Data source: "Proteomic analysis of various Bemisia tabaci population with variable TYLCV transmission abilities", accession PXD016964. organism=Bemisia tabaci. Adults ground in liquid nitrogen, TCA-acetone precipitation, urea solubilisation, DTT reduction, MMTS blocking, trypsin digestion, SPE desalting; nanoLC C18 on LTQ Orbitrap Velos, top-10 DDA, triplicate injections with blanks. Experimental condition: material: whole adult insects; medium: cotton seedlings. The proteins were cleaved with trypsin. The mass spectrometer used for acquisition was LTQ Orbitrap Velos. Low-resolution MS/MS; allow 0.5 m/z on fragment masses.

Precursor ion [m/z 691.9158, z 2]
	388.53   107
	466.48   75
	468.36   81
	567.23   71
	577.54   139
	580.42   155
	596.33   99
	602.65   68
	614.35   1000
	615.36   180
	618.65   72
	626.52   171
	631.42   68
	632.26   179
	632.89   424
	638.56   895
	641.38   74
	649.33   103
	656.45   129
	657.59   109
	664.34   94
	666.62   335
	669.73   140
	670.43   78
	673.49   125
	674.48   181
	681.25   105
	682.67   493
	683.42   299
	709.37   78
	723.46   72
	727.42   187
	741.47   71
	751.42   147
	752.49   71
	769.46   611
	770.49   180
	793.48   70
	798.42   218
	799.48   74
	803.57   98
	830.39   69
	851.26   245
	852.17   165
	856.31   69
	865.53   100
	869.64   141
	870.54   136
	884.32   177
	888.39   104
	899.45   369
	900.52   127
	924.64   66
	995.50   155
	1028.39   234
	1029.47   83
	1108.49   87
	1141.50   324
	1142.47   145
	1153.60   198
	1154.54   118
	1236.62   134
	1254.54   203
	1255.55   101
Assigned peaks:
- y5, 614.35
- y6 +I, 727.42
- y7 +A, 798.42
- y8 +T, 899.45
- y9 +E, 1028.39
- y10 +L, 1141.50
- y11 +L, 1254.54
- b6, 656.45
- b7 +I, 769.46
- b9 +PE, 995.50
- b10 +L, 1108.49
- b11 +Q, 1236.62
- y5-H2O, 596.33
- y6-H2O, 709.37
- b4-H2O, 466.48
- b5-H2O, 567.23
- b7-H2O, 751.42
- a7, 741.47
- precursor-H2O++, 682.67
- y5 M+1, 615.36
- b7 M+1, 770.49
- y7 M+1, 799.48
- y8 M+1, 900.52
- y9 M+1, 1029.47
- y10 M+1, 1142.47
- y11 M+1, 1255.55
Proposed peptide: KLLETAIPELQK
Match confidence: 99%
Also possible: none
PTMs: none
Molecular formula: C63H111N15O19
Theoretical neutral mass: 1381.8181 Da
Error: -0.7 ppm
Cleavages seen: 10 of 11
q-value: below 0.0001
Protein: Malate dehydrogenase (BEMITA_LOCUS7551, A0A7S5HG64)
Organism: Bemisia tabaci